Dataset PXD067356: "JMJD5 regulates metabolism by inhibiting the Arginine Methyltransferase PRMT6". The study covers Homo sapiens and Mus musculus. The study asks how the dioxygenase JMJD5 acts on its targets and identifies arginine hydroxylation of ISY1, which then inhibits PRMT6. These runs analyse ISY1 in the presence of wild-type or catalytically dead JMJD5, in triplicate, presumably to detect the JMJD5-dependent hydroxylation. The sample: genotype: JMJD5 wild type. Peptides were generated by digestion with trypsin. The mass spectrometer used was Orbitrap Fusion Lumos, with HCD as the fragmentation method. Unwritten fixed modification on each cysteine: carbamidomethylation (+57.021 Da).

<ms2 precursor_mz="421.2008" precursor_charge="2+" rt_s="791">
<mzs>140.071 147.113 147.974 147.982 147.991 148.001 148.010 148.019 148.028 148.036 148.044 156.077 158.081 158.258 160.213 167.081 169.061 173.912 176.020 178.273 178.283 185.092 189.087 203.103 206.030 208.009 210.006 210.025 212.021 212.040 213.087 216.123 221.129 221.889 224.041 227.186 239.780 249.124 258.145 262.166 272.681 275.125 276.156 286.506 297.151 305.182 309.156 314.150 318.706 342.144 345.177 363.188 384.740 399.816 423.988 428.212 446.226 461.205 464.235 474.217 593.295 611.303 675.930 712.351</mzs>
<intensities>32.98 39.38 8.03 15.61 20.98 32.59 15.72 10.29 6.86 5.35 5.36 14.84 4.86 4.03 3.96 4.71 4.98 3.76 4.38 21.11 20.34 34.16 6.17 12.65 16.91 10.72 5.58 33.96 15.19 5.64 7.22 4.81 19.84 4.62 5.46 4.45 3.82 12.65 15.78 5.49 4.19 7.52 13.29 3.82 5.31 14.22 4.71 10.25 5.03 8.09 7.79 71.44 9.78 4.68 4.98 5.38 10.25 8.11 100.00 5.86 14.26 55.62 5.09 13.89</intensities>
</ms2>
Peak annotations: 464.235: y4 | 363.188: y3 | 611.303: y5 | 147.113: y1 | 221.129: internal TF-CO | 258.145: y2-H2O | 593.295: y5-H2O | 712.351: y6 | 276.156: y2 | 203.103: a2 | 249.124: internal TF | 446.226: y4-H2O | 461.205: b4-H2O | 345.177: y3-H2O | 213.087: b2-H2O | 189.087: internal TS | 297.151: y5-H2O++
Match: ETFTSEK (prob. 0.99)
Modified residues: none
Elemental formula: C36H56N8O15
Calculated monoisotopic mass: 840.3865 Da
Intensity explained: 46%
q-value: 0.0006
Neutral mass: 840.387 Da